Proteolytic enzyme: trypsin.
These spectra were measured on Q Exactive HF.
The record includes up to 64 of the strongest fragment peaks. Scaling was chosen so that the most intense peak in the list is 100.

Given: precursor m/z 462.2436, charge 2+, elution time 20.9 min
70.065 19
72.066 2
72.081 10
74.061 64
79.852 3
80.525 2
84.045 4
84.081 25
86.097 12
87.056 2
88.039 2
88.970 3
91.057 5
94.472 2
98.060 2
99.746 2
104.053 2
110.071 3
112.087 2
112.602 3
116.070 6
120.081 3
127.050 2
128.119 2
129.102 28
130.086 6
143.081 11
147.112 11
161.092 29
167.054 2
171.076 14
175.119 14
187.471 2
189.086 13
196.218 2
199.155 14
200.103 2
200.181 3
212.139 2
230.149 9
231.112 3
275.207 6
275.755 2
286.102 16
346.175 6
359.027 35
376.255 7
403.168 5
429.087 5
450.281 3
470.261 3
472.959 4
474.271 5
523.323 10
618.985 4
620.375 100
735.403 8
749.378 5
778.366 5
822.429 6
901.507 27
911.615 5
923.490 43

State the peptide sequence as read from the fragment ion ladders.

Precursor record: m/z 462.2436 | charge 2+ | neutral mass 922.473 Da.

y series (read from the C-terminus; start 19.018, water plus a proton):
y1 147.112: +128.094 = K
y2 275.207: +128.095 = K
y3 376.255: +101.048 = T
y4 523.323: +147.068 = F
y5 620.375: +97.052 = P
y6 735.403: +115.028 = D
y7 822.429: +87.026 = S
Remaining mass between the last y ion and MH+: 101.05 = T

For the matched peptide, TSDPFTKK, the calculated mass is 922.476 Da.

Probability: 99%
Identified fragments:
147.112 y1
275.207 y2
376.255 y3
523.323 y4
620.375 y5
735.403 y6
822.429 y7
189.086 b2
129.102 y1-H2O
130.086 y1-NH3
171.076 b2-H2O
286.102 b3-H2O
74.061 a1
161.092 a2
212.139 int(TK-H2O)
230.149 int(TK)
346.175 int(PFT)
474.271 int(PFTK)
70.065 imm(P)
84.081 imm(K-NH3)
88.039 imm(D)
120.081 imm(F)